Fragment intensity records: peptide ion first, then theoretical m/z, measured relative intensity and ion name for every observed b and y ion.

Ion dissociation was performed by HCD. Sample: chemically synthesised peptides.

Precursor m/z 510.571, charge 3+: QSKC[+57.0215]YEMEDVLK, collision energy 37
(147.113 100) = y_1 / (216.098 3) = b_2 / (260.197 86) = y_2 / (344.193 13) = b_3 / (359.265 36) = y_3 /
(474.292 45) = y_4 / (504.223 5) = b_4 / (586.223 4) = b_9 2+ / (603.335 69) = y_5 / (667.287 3) = b_5 /
(734.375 62) = y_6 / (796.329 3) = b_6 / (863.418 14) = y_7 / (927.370 3) = b_7 / (1026.481 5) = y_8 /
(1186.512 4) = y_9

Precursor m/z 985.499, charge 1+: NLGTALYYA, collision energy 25
(228.134 17) = b_2 / (253.118 17) = y_2 / (285.156 6) = b_3 / (386.203 22) = b_4 / (416.182 16) = y_3 /
(457.241 49) = b_5 / (529.266 12) = y_4 / (570.325 100) = b_6 / (600.303 9) = y_5 / (733.388 88) = b_7 /
(758.372 9) = y_7 / (871.456 8) = y_8 / (896.451 43) = b_8

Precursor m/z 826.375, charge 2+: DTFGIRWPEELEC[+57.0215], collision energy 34
(179.048 100) = y_1 / (217.082 8) = b_2 / (308.091 13) = y_2 / (364.150 2) = b_3 / (421.172 16) = b_4 /
(421.175 16) = y_3 / (487.248 1) = b_8 2+ / (534.256 2) = b_5 / (550.218 1) = y_4 / (551.769 2) = b_9 2+ /
(616.291 4) = b_10 2+ / (616.292 4) = y_9 2+ / (672.833 1) = b_11 2+ / (690.357 29) = b_6 / (737.354 1) = b_12 2+ /
(776.313 6) = y_6 / (876.436 12) = b_7 / (962.392 2) = y_7 / (973.489 1) = b_8 / (1102.532 14) = b_9 /
(1118.494 13) = y_8 / (1231.574 52) = b_10 / (1231.578 52) = y_9 / (1288.599 8) = y_10 / (1344.658 15) = b_11 /
(1435.667 3) = y_11 / (1473.701 19) = b_12

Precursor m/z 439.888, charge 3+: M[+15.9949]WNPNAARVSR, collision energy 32
(175.119 12) = y_1 / (259.164 1) = y_4 2+ / (262.151 2) = y_2 / (294.682 1) = y_5 2+ / (330.201 4) = y_6 2+ /
(334.122 7) = b_2 / (361.219 3) = y_3 / (387.222 6) = y_7 2+ / (435.749 100) = y_8 2+ / (448.165 2) = b_3 /
(492.770 65) = y_9 2+ / (585.810 20) = y_10 2+ / (588.358 1) = y_5 / (659.395 1) = y_6 / (773.438 1) = y_7 /
(870.490 2) = y_8 / (984.533 1) = y_9

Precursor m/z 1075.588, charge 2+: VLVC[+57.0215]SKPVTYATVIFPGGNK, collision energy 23
(213.160 6) = b_2 / (312.228 6) = b_3 / (318.177 3) = y_3 / (375.199 2) = y_4 / (472.251 100) = y_5 /
(472.259 100) = b_4 / (559.291 16) = b_5 / (619.320 47) = y_6 / (660.355 3) = b_12 2+ / (687.386 47) = b_6 /
(732.398 19) = y_14 2+ / (732.404 19) = y_7 / (766.431 4) = b_14 2+ / (796.446 5) = y_15 2+ / (831.472 6) = y_8 /
(839.962 6) = y_16 2+ / (839.965 6) = b_15 2+ / (883.507 8) = b_8 / (919.977 25) = y_17 2+ / (932.520 5) = y_9 /
(969.511 23) = y_18 2+ / (984.555 4) = b_9 / (1003.557 11) = y_10 / (1026.053 3) = y_19 2+ / (1147.618 5) = b_10 /
(1166.620 7) = y_11 / (1218.655 6) = b_11 / (1267.668 9) = y_12 / (1319.703 5) = b_12 / (1418.771 15) = b_13 /
(1463.789 98) = y_14 / (1531.855 26) = b_14 / (1591.884 4) = y_15 / (1678.916 40) = y_16 / (1678.924 40) = b_15

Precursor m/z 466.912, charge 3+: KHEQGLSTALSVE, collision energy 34
(148.060 100) = y_1 / (247.129 7) = y_2 / (266.161 2) = b_2 / (290.646 1) = b_5 2+ / (347.188 1) = b_6 2+ /
(390.704 1) = b_7 2+ / (395.204 1) = b_3 / (441.227 5) = b_8 2+ / (447.245 1) = y_4 / (476.746 10) = b_9 2+ /
(523.262 2) = b_4 / (533.288 3) = b_10 2+ / (576.804 3) = b_11 2+ / (580.284 1) = b_5 / (626.338 1) = b_12 2+ /
(693.368 3) = b_6 / (780.400 2) = b_7 / (819.446 1) = y_8 / (881.448 2) = b_8 / (952.485 5) = b_9

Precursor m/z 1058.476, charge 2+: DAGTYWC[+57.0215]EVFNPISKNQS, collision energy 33
(187.071 21) = b_2 / (234.108 11) = y_2 / (244.093 23) = b_3 / (345.140 43) = b_4 / (348.151 19) = y_3 /
(476.246 40) = y_4 / (508.204 23) = b_5 / (563.278 74) = y_5 / (694.283 24) = b_6 / (773.415 100) = y_7 /
(854.314 9) = b_7 / (887.458 25) = y_8 / (983.356 12) = b_8 / (1034.526 17) = y_9 / (1082.425 11) = b_9 /
(1133.595 11) = y_10 / (1229.493 4) = b_10 / (1262.638 8) = y_11 / (1422.668 9) = y_12

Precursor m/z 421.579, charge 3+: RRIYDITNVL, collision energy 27
(132.102 18) = y_1 / (231.170 2) = y_2 / (352.696 18) = b_5 2+ / (409.238 8) = b_6 2+ / (459.761 11) = b_7 2+ /
(516.783 100) = b_8 2+ / (566.317 12) = b_9 2+ / (1032.558 4) = b_8

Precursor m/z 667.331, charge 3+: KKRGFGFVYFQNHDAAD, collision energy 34
(129.102 100) = b_2 2+ / (134.045 20) = y_1 / (205.082 9) = y_2 / (337.708 3) = b_6 2+ / (411.243 37) = b_7 2+ /
(460.777 46) = b_8 2+ / (528.205 12) = y_5 / (542.309 22) = b_9 2+ / (615.843 5) = b_10 2+ / (617.388 3) = b_5 /
(642.248 19) = y_6 / (674.410 7) = b_6 / (736.893 6) = b_12 2+ / (770.306 5) = y_7 / (821.478 26) = b_7 /
(862.936 8) = b_14 2+ / (898.455 5) = b_15 2+ / (917.375 15) = y_8 / (920.547 15) = b_8 / (1080.438 9) = y_9 /
(1083.610 4) = b_9 / (1179.506 3) = y_10